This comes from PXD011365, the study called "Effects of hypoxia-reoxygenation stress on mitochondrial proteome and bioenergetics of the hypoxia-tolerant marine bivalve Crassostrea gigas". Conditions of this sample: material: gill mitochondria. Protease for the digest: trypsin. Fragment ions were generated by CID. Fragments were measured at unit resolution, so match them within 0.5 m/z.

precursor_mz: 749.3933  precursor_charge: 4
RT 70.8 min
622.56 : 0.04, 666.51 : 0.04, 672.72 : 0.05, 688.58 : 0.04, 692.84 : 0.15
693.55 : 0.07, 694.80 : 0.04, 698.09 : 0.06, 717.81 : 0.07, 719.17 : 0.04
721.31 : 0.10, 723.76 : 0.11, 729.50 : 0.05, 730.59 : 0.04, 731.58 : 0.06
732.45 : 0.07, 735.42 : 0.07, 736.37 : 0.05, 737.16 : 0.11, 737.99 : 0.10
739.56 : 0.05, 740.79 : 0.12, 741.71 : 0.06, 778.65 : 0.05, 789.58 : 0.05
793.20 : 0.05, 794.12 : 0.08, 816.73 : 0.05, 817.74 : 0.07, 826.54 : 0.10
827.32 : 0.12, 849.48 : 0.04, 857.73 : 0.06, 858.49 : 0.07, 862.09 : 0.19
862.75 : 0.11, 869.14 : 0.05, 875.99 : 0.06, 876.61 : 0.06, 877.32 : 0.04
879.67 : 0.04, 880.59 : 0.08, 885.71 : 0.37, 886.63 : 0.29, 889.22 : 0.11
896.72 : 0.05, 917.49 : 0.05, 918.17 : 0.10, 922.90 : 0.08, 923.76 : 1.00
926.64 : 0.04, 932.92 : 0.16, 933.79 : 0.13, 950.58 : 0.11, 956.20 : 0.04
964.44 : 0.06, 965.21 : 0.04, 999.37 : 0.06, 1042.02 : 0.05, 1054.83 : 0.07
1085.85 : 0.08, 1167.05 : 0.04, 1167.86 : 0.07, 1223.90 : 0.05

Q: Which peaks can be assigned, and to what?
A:
826.54: y13++
932.92: y15++ +NV
862.09: y21+++
885.71: y22+++ +A
737.16: b13++

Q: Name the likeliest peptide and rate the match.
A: {"NLIAHLYSSMNVEQHQIEQEKELLK": "99%"}

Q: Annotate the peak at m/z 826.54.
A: What appears at m/z 826.54 is y13++, namely the last 13 residues (EQHQIEQEKELLK), charge 2+.

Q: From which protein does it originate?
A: Calcium uniporter protein (CGI_10005386, K1QGP7), residues 159 to 183; the same sequence is also encoded elsewhere (other genes: 1).

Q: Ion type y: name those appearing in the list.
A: y13, y15, y21 and y22.

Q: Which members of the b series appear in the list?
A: b13.